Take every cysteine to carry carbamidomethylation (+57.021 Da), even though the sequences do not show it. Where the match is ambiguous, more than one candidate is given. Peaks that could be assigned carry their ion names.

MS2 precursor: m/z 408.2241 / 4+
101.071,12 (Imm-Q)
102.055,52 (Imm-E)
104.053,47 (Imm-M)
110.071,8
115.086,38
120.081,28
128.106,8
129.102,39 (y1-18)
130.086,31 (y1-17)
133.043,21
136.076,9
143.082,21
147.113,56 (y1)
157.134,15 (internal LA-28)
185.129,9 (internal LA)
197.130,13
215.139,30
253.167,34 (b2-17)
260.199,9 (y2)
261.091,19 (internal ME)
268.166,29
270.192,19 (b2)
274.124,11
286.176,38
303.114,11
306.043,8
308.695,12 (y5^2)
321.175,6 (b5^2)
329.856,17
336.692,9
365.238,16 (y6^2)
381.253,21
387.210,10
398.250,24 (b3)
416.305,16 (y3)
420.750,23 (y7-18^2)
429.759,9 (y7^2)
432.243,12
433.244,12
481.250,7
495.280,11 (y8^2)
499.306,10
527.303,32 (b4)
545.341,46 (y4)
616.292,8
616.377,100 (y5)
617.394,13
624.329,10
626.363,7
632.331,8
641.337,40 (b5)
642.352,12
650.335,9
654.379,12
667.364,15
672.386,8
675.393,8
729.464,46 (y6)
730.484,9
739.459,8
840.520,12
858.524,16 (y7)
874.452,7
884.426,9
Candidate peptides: {"LRQENMELAERLK": 0.99}
PTMs: none; Formula: C68H120N22O22S; Species: Homo sapiens; Neutral mass: 1628.867 Da

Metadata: Material from Homo sapiens was analysed. Digestion protease: trypsin. Tandem mass spectra were obtained by HCD.